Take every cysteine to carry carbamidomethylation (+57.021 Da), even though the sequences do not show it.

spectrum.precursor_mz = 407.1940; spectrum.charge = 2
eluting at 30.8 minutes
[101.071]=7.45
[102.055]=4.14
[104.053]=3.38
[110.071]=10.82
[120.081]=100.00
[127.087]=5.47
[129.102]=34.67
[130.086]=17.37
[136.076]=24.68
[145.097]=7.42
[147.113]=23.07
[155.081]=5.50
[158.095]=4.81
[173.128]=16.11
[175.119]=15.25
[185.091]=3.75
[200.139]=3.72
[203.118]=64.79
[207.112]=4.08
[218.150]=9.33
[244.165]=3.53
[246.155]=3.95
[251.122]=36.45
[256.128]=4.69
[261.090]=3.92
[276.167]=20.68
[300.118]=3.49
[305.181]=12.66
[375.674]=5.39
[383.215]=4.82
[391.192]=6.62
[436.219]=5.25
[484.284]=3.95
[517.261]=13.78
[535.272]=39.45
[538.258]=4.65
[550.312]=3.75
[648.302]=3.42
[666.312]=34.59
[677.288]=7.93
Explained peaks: y1 = 147.113 | y2 = 218.150 | y3 = 305.181 | y5 = 535.272 | y6 = 666.312 | y1-H2O = 129.102 | y1-NH3 = 130.086 | y2-H2O = 200.139 | y5-H2O = 517.261 | y6-H2O = 648.302 | a2 = 251.122 | ME internal = 261.090 | imm. E = 102.055 | imm. M = 104.053 | imm. F = 120.081
Potential peptides:
1) FMETSAK, probability 99%
Chemical formula: C35H56N8O12S; Explained intensity: 58%; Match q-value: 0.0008; Precursor neutral mass: 812.373 Da; Order not shown by the fragments: E3-T4

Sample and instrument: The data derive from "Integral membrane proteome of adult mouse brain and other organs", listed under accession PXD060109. Taxon: Mus musculus. Experimental condition: genotype: wild type; material: forebrain; extract: integral membrane fraction (carbonate-extracted); time: adult. enzyme=trypsin.